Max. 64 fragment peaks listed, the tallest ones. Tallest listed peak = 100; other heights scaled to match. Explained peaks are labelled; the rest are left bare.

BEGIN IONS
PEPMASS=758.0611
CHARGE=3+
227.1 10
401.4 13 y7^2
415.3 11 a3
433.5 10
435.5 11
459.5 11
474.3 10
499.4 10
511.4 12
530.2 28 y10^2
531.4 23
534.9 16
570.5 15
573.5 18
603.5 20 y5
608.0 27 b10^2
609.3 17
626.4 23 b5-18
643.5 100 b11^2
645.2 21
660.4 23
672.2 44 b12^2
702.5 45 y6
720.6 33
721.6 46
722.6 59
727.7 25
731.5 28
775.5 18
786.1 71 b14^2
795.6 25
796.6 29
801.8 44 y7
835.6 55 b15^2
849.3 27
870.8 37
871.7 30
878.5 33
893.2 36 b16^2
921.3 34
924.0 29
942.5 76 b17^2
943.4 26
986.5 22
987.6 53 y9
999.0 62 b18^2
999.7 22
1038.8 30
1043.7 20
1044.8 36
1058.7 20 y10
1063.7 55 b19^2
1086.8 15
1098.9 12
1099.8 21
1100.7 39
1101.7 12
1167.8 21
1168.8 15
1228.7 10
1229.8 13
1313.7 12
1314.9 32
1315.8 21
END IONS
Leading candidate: (+57.02)-KQENSELSLQAGEVVDVIEK
Chance of being right: 35%
Alternatives: KQE(+57.02)NSELSLQAGEVVDVIEK (prob. 10%); KQENSE(+57.02)LSLQAGEVVDVIEK (prob. 10%); K(+57.02)QENSELSLQAGEVVDVIEK (prob. 5%)
The peaks do not settle the modification site.
Neutral mass: 2271.161 Da

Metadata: The biological source of the sample is Homo sapiens. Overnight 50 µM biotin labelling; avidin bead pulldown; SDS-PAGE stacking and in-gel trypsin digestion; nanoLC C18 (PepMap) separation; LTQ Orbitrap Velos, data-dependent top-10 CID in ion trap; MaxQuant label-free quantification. enzyme=trypsin. The data come from LTQ Orbitrap Velos. Fragment tolerance: 0.5 m/z.